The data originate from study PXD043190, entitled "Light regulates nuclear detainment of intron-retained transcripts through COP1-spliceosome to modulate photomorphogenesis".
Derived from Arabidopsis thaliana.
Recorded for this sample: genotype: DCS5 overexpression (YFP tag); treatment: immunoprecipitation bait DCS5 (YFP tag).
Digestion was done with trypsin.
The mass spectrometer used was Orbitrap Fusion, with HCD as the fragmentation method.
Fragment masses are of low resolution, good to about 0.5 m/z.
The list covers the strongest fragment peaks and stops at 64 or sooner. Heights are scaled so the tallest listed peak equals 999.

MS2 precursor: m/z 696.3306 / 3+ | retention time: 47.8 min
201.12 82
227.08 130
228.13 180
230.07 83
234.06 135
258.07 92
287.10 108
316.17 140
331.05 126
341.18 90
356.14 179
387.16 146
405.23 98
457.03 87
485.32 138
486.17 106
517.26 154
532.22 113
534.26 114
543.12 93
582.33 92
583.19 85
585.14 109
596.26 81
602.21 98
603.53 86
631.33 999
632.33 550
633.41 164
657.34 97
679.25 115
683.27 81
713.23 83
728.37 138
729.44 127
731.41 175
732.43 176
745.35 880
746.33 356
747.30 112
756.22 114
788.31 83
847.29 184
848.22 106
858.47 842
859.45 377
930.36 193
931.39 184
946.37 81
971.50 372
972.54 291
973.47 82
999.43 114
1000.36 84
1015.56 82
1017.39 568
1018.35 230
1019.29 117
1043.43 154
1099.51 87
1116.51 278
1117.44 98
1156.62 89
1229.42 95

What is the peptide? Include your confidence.
AVSDQTEGGGDVLLNPEEEK
How sure: 0.99

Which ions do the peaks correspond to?
316.17 -> y(5)++ | 405.23 -> y(3) | 517.26 -> y(4)-NH3 | 534.26 -> y(4) | 602.21 -> b(6) | 631.33 -> y(5) | 632.33 -> y(5) iso1 | 728.37 -> y(6)-NH3 | 731.41 -> b(7) | 745.35 -> y(6) | 746.33 -> y(6) iso1 | 788.31 -> b(8) | 858.47 -> y(7) | 859.45 -> y(7) iso1 | 971.50 -> y(8) | 972.54 -> y(8) iso1 | 999.43 -> b(11)-H2O or y(19)-H2O++ | 1017.39 -> b(11) | 1018.35 -> b(11) iso1 | 1116.51 -> b(12) | 1117.44 -> b(12) iso1

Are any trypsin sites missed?
None present.

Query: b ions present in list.
b6, b7, b8, b11 and b12.

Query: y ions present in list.
y3, y4, y5, y6, y7 and y8.